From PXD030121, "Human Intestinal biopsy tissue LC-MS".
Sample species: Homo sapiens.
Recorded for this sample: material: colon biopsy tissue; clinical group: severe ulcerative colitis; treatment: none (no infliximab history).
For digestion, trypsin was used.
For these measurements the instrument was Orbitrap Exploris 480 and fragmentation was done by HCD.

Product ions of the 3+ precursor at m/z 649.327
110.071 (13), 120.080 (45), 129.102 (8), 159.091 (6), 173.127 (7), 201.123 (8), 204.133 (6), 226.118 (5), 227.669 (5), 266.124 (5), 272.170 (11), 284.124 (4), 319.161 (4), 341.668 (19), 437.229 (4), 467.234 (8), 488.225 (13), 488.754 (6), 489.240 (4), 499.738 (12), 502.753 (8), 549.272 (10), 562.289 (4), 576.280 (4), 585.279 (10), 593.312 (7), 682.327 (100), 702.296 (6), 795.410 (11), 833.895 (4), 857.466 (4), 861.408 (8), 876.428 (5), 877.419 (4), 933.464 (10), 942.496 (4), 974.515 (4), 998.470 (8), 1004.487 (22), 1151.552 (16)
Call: WHLGVGPEGAFLPPHQGF
Certainty: 0.99
Formula: C94H128N24O22
Share of listed intensity explained: 71%
Backbone bonds with an ion: 9 of 17
Species: Homo sapiens
Measured neutral mass: 1944.959 Da
Specificity: one end was not made by the enzyme
Order not shown by the fragments: W1-L3, G4-V5, G6-E8, H15-F18
Fragment assignments: H immonium (110.071), F immonium (120.080), W immonium (159.091), int(HQ) (266.124), int(GPE) (284.124), y6++ (341.668), b3 (437.229), b9++ (467.234), y4 (488.225), b10++ (502.753), b11++ (576.280), y5 (585.279), b5 (593.312), y6 (682.327), y7 (795.410), b8 (876.428), b9 (933.464), y8 (942.496), b10 (1004.487), b11 (1151.552)